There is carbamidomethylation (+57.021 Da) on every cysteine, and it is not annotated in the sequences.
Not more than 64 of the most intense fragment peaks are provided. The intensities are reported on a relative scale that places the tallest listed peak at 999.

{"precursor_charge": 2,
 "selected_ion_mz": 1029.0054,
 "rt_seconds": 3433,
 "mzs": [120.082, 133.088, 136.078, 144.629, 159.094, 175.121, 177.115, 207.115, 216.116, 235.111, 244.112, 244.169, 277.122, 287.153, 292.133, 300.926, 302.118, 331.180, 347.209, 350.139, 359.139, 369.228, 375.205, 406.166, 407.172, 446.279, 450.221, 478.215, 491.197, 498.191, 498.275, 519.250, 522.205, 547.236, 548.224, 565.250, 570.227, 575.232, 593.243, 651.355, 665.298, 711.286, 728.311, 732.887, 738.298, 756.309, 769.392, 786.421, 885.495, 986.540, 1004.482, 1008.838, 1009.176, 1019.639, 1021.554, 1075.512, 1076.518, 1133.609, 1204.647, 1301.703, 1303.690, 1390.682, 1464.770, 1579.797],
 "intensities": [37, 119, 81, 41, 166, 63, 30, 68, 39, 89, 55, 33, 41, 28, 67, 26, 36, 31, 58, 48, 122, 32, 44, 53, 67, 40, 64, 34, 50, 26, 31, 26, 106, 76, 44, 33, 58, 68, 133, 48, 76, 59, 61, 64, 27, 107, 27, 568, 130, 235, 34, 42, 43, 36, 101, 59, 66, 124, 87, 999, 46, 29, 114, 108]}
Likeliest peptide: AYGWDYPAFTVPNEVATR (prob. 0.99)
Mods: none | Precursor error: +13.2 ppm | From protein: Transketolase (tkt, A0AAW8R8E8) | Taxon: Carnobacterium divergens | Precursor neutral mass: 2055.996 Da
Annotated peaks: {"immonium F": 120.082, "immonium Y": 136.078, "immonium W": 159.094, "y1": 175.121, "a2": 207.115, "internal GW-28": 216.116, "b2": 235.111, "internal GW": 244.112, "b3": 292.133, "internal WD": 302.118, "y3": 347.209, "internal GWD": 359.139, "y4": 446.279, "a4": 450.221, "b4": 478.215, "internal YGWD": 522.205, "a5": 565.250, "b5-18": 575.232, "b5": 593.243, "y12^2+": 651.355, "a6": 728.311, "y13^2+": 732.887, "b6-18": 738.298, "b6": 756.309, "y7-17": 769.392, "y7": 786.421, "y8": 885.495, "y9": 986.540, "y10": 1133.609, "y11": 1204.647, "y12": 1301.703, "y13": 1464.770, "y14": 1579.797}

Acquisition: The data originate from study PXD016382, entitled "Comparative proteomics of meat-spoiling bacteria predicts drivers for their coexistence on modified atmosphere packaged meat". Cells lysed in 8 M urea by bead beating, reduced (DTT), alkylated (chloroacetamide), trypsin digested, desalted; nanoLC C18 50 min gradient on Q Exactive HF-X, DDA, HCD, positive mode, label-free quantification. Sample details: material: bacterial cells; medium: meat simulation medium; time: exponential growth phase. The peptides come from proteins digested with trypsin. Run on Q Exactive HF-X, fragmented with HCD.